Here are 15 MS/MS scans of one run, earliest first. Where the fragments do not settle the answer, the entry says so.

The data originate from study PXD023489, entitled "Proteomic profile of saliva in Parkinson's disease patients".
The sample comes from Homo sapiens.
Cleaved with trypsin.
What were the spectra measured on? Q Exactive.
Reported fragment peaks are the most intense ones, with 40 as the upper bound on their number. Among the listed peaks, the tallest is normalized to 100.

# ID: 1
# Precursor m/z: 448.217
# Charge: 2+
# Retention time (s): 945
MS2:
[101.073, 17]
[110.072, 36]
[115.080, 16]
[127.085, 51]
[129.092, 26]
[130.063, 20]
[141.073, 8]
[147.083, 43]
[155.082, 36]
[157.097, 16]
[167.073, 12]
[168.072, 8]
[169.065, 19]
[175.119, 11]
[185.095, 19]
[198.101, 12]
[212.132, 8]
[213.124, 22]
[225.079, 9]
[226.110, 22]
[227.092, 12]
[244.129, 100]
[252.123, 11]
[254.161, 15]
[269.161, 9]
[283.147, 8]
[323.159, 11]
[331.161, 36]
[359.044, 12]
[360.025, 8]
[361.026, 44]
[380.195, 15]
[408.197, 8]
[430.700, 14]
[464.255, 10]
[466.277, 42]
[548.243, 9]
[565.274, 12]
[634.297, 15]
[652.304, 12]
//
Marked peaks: -
Assignment: unknown

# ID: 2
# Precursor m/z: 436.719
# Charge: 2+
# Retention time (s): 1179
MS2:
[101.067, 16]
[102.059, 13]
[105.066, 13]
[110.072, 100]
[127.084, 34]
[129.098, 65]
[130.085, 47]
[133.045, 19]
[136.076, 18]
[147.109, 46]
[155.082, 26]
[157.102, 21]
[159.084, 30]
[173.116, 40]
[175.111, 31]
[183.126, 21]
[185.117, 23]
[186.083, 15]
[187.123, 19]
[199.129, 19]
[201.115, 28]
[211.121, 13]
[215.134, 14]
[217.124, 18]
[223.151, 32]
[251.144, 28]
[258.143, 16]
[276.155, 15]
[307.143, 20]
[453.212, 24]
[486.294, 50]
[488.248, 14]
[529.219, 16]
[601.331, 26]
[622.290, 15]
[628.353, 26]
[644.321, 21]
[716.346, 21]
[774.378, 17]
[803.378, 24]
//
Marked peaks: y_2 = 307.14; y_5 = 622.29; b_4 = 453.21; y_1-17 = 130.09; a_2 = 223.15; immonium H = 110.07
Assignment: HLSDLC(+57.02)K
Probability correct: 60%
Other contenders: another sequence or form (40%)

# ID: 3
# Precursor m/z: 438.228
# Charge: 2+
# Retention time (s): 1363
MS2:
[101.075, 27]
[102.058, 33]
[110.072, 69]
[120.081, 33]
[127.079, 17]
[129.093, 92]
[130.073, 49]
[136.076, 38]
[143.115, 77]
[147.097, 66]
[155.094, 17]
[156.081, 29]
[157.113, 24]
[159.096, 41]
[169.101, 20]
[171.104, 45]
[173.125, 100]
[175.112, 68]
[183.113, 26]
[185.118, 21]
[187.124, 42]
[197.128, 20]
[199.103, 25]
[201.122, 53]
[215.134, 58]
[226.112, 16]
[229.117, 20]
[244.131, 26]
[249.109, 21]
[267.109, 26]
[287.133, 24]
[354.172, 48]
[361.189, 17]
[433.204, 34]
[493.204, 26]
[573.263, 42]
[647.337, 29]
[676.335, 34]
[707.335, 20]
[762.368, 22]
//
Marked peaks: y_4 = 433.20; y_6 = 647.34; y_7 = 762.37; b_2 = 229.12; y_2-18 = 244.13; a_2 = 201.12
Assignment: LDTLGNDK
Probability correct: 50%
Other contenders: another sequence or form (50%)

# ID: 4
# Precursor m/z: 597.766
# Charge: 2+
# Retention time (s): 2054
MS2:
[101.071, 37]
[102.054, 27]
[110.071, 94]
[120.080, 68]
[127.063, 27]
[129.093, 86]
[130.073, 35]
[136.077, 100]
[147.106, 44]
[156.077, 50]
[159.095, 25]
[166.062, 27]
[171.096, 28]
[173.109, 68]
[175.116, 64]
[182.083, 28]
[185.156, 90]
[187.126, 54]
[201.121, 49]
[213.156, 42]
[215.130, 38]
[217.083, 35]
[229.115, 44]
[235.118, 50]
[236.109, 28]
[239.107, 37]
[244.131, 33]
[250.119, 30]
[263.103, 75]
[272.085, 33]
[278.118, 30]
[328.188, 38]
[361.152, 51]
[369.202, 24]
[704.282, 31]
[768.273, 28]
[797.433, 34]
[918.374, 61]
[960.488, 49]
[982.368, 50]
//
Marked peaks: y_1 = 175.12; y_7 = 768.27; y_9 = 982.37; b_2 = 213.16; b_3 = 328.19; y_9-64 = 918.37
Assignment: VLDVC(+57.02)M(+15.99)GGGDR
Probability correct: 60%
Other contenders: another sequence or form (40%)

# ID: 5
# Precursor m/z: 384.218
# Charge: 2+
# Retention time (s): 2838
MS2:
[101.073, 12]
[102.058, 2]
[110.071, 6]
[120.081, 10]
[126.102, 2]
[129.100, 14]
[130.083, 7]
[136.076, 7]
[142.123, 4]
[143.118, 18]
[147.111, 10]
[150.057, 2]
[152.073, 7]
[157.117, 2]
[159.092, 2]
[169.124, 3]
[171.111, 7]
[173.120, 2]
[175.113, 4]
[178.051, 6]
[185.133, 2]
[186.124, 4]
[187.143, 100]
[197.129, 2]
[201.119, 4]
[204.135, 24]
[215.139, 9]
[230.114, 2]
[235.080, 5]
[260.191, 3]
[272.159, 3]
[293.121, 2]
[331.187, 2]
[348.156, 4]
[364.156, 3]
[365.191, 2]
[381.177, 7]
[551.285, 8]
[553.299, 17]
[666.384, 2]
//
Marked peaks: y_1 = 147.11; y_5 = 553.30; y_6 = 666.38; b_2 = 215.14; b_3 = 272.16; b_2-18 = 197.13; a_2 = 187.14; internal-LG-28 = 143.12; internal-LG = 171.11; immonium Y = 136.08
Assignment: TLGVSYK
Probability correct: 85%
Other contenders: another sequence or form (15%)
PTMs: none | Molecular formula: C35H58N8O11

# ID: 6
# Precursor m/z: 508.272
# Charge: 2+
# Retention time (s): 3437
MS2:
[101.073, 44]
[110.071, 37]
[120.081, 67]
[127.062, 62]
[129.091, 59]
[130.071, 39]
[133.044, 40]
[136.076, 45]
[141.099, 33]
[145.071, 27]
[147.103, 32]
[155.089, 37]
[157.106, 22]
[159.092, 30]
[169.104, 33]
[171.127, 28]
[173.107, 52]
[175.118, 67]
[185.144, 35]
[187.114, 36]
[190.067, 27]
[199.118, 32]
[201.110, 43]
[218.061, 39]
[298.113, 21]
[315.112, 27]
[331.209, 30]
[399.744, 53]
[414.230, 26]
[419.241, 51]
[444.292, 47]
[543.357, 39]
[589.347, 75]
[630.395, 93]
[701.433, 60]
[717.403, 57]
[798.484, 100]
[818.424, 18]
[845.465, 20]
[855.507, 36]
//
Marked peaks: y_1 = 175.12; y_3 = 331.21; y_4 = 444.29; y_5 = 543.36; y_6 = 630.40; y_7 = 701.43; y_8 = 798.48; y_8(2+) = 399.74; y_9 = 855.51; b_2 = 218.06; b_3 = 315.11; a_1 = 133.04; a_2 = 190.07
Assignment: C(+57.02)GPASVIGVR
Probability correct: 99%
Other contenders: none close
PTMs: carbamidomethylation on C1 | Molecular formula: C42H74N14O13S

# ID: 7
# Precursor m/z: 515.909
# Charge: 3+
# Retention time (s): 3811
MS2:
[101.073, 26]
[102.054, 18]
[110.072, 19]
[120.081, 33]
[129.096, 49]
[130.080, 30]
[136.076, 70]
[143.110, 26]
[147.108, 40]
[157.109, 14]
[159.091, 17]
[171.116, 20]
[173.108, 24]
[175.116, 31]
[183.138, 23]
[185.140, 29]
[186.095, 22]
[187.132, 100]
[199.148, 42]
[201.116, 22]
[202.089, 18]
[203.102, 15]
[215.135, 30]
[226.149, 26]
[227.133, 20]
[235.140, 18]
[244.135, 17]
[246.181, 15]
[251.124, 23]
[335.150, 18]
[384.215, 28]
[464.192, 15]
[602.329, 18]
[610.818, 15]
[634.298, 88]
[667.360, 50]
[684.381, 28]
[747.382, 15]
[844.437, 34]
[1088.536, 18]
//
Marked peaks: y_2 = 335.15; y_3 = 464.19; y_5 = 634.30; y_6 = 747.38; y_7 = 844.44; y_1-18 = 157.11; immonium E = 102.05
Assignment: GGAVC(+57.02)EQPLGLEC(+57.02)R
Probability correct: 90%
Other contenders: none close
PTMs: carbamidomethylation on C5 and carbamidomethylation on C13 | Molecular formula: C62H104N20O22S2

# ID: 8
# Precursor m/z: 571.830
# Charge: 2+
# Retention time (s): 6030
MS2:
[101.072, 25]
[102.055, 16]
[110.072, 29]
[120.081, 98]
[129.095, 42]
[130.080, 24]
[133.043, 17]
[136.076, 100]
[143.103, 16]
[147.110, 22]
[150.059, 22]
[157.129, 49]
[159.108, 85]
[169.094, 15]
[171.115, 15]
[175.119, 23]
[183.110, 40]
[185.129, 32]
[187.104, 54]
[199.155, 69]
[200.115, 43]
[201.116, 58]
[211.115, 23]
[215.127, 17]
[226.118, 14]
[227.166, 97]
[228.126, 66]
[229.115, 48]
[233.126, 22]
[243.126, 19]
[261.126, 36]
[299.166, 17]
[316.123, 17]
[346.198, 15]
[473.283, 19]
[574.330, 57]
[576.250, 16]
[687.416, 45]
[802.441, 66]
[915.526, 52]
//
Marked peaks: y_1 = 175.12; y_4 = 473.28; y_5 = 574.33; y_6 = 687.42; y_7 = 802.44; y_8 = 915.53; immonium Q = 101.07
Assignment: LNLDITGQLR
Probability correct: 99%
Other contenders: none close
PTMs: none | Molecular formula: C49H87N15O16

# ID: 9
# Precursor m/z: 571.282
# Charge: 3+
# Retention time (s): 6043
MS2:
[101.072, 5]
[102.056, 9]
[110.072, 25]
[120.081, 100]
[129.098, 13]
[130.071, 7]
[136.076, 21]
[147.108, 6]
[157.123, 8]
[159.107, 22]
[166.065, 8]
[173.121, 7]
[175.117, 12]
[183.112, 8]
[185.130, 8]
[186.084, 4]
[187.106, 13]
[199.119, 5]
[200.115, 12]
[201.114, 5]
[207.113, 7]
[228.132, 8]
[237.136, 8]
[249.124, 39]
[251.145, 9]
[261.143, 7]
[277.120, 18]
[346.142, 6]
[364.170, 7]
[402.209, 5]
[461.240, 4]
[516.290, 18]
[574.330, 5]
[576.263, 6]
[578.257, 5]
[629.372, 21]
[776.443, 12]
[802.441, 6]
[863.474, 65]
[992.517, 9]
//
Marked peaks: y_4 = 461.24; y_5 = 576.26; b_2 = 187.11; immonium Q = 101.07; immonium E = 102.06; immonium F = 120.08; immonium Y = 136.08
Assignment: SVAQVFLNNYDAENK
Probability correct: 60%
Other contenders: another sequence or form (40%)

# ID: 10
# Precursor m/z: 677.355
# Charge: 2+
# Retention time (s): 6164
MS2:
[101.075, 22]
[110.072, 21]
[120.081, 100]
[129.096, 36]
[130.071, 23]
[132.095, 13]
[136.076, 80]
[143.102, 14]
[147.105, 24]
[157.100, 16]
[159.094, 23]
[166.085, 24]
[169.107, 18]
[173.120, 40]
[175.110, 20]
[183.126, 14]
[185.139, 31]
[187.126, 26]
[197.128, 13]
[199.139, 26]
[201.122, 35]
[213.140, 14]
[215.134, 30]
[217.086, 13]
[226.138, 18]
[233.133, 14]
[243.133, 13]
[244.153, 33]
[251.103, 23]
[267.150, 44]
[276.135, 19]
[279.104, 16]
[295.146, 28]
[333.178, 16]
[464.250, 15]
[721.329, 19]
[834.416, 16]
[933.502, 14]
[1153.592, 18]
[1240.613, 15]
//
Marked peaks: y_4 = 464.25; y_8 = 933.50; y_10 = 1153.59; y_11 = 1240.61; b_2 = 201.12; immonium Y = 136.08
Assignment: LSGYDILQGYPK
Probability correct: 65%
Other contenders: another sequence or form (35%)

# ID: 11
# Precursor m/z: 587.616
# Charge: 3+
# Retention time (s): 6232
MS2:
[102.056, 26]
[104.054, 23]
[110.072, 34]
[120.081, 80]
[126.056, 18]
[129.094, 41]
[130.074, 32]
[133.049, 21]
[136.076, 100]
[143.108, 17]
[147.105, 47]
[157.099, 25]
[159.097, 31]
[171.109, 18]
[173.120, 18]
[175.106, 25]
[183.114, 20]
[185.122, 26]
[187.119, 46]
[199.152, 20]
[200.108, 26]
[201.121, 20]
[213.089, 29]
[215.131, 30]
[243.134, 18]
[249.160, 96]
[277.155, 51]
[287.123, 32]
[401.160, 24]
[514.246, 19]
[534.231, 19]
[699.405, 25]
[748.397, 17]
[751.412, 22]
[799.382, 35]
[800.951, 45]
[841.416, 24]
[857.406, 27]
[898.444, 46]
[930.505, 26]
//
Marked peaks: b_8 = 857.41; a_2 = 157.10; immonium E = 102.06; immonium F = 120.08
Assignment: SPIFGPEEVNSVEGNSV
Probability correct: 55%
Other contenders: another sequence or form (45%)

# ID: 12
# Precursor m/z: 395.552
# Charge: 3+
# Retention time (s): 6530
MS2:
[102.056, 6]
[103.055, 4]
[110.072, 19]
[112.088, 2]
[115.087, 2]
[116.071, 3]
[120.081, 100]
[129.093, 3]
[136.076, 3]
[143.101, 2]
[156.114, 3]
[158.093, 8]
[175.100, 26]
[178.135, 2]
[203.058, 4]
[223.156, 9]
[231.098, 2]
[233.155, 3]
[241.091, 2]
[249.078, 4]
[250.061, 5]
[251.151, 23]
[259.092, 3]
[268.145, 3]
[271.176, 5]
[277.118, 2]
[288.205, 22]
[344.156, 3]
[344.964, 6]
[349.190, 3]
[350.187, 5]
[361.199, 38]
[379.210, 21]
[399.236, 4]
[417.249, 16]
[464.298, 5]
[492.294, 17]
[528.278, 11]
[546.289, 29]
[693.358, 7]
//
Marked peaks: y_2 = 288.21; y_3 = 417.25; y_4 = 546.29; y_5 = 693.36; b_2 = 251.15; b_3 = 379.21; b_4 = 492.29; y_1-17 = 158.09; y_2-17 = 271.18; y_3-18 = 399.24; y_4-18 = 528.28; b_3-18 = 361.20; a_2 = 223.16; a_4 = 464.30; internal-EE-28 = 231.10; internal-EE = 259.09; internal-FE = 277.12; immonium E = 102.06; immonium H = 110.07; immonium R-17 = 112.09; immonium F = 120.08
Assignment: HLQLFEELR
Probability correct: 99%
Other contenders: none close
PTMs: none | Molecular formula: C54H85N15O15

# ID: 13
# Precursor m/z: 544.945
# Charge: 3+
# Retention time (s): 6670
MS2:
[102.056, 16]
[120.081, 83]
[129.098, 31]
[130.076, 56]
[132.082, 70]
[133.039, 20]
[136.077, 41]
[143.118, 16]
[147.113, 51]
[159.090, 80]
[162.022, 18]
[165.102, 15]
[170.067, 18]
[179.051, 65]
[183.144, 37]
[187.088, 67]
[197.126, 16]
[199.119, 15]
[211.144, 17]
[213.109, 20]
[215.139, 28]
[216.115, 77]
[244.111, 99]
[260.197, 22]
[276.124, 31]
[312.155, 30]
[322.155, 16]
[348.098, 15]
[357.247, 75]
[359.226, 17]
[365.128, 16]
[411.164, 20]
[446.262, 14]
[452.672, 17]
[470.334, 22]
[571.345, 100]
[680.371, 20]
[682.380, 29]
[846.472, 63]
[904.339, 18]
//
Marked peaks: y_1 = 147.11; y_2 = 260.20; y_3 = 357.25; y_4 = 470.33; b_8-18 = 904.34; a_1 = 102.06; a_2 = 215.14
Assignment: ELGIC(+57.02)PDDAAVIPIK with a sodium ion in place of a proton (+21.982 Da); the site is not settled
Probability correct: 40%
Other contenders: another sequence or form (60%)

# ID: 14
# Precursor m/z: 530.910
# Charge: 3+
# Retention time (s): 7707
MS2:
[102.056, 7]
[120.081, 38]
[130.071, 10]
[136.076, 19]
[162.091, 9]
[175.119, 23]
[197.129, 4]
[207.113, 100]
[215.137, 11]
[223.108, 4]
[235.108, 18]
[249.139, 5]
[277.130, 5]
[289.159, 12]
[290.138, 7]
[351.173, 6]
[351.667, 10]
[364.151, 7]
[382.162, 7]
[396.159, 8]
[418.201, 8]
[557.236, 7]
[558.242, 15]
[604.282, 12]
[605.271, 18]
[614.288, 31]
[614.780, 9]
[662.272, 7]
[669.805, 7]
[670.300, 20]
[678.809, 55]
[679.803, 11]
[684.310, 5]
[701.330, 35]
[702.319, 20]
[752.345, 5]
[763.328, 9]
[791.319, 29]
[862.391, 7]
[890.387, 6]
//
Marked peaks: y_6 = 701.33; b_8 = 890.39; y_2-18 = 235.11; a_8 = 862.39; immonium E = 102.06; immonium F = 120.08
Assignment: FGVEQDVDMVFASF
Probability correct: 50%
Other contenders: another sequence or form (50%)

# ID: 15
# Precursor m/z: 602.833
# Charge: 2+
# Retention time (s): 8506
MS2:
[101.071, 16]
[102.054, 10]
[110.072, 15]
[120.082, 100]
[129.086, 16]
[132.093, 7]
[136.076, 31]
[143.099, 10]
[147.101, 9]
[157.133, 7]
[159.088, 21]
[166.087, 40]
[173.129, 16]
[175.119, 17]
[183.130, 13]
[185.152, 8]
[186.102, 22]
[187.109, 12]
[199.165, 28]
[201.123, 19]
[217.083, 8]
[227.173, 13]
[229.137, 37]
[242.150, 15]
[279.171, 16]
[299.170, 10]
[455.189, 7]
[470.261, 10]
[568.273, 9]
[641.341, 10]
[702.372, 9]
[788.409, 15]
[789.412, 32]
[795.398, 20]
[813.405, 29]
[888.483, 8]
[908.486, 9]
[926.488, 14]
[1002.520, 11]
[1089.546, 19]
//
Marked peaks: y_1 = 166.09; y_2 = 279.17; b_4 = 470.26; b_8 = 813.41; b_9 = 926.49; b_8-18 = 795.40; b_9-18 = 908.49; a_2 = 201.12; internal-IQG = 299.17; immonium Q = 101.07; immonium F = 120.08
Assignment: LDIQGTGQLLF
Probability correct: 80%
Other contenders: another sequence or form (20%)